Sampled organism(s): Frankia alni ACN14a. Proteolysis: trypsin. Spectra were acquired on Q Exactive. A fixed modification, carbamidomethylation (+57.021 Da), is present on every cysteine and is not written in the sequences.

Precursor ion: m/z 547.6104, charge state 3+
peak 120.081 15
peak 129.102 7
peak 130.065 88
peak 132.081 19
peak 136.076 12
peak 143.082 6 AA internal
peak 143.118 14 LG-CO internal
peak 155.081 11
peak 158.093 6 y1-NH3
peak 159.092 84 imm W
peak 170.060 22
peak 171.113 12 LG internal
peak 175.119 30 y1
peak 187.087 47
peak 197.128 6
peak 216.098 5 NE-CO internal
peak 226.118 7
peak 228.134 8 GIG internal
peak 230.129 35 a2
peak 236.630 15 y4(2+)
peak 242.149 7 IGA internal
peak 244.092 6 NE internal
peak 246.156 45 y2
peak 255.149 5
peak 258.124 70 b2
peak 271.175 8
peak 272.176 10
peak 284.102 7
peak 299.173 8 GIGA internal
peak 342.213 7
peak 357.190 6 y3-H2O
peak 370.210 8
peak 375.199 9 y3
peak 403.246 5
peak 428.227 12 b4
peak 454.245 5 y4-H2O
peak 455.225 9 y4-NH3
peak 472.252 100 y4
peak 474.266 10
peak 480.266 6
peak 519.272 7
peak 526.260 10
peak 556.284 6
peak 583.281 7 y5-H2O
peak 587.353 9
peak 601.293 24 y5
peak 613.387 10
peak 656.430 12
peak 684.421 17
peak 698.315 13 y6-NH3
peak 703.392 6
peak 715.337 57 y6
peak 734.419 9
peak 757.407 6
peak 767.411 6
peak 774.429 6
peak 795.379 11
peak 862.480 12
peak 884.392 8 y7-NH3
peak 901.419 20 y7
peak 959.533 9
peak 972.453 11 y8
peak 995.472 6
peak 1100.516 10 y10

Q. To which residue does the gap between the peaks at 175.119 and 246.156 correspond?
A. The gap comes to 71.037. The residue that fits is alanine (A), residue mass 71.037.

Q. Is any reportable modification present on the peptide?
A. Nope.

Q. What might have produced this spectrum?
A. AWLGIGAAWNEPEAR [99%]